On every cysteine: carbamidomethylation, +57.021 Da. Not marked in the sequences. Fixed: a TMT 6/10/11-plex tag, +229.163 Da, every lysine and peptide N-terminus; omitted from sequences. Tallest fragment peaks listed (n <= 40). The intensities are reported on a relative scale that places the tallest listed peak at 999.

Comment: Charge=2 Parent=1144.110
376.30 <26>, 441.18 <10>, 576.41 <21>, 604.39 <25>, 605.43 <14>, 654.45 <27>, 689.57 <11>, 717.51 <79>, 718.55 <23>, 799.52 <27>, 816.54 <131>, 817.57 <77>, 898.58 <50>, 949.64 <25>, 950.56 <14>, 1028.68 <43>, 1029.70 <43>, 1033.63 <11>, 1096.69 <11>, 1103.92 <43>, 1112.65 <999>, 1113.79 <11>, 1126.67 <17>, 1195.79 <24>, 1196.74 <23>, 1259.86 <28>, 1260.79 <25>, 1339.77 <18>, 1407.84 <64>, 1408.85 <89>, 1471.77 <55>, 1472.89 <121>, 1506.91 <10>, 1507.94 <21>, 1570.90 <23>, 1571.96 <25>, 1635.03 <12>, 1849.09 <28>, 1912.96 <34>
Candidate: PNYIVPDYM(ox)PVVYDK
Estimated confidence: 99%
Modifications: oxidation on M9
Calculated mass: 2286.2012 Da
Matched intensity: 32%
From protein: Cytoplasmic dynein 1 heavy chain 1 (DYNC1H1, Q14204)
Protein positions: 3118-3132
Organism: Homo sapiens
Neutral mass: 2286.205 Da
Order taken from the database: P1-Y3, P6-D7, P10-V12, Y13-D14
Peak labels: 376.30: y1, 654.45: y3, 949.64: y6, 1096.69: y7, 1259.86: y8, 1471.77: y10, 1570.90: y11, 604.39: b3, 717.51: b4, 816.54: b5, 1028.68: b7, 799.52: b5-NH3, 576.41: a3, 1407.84: a10, 718.55: b4 iso1, 817.57: b5 iso1, 950.56: y6 iso1, 1260.79: y8 iso1, 1571.96: y11 iso1

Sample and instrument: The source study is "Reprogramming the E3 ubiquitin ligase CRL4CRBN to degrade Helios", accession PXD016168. The sample was obtained from Homo sapiens. Sample details: run type: fraction series; strain: Jurkat; material: cells; health: T-cell acute lymphoblastic leukemia cell line; time: 4 hours; tmt channels: vehicle (DMSO) x3, ALV1 1 µM, ALV2 1 µM; fraction: 11. The proteins were cleaved with trypsin. The instrument was Orbitrap Fusion Lumos, and the fragmentation method was CID. MS2 resolution: low (0.5 m/z tolerance).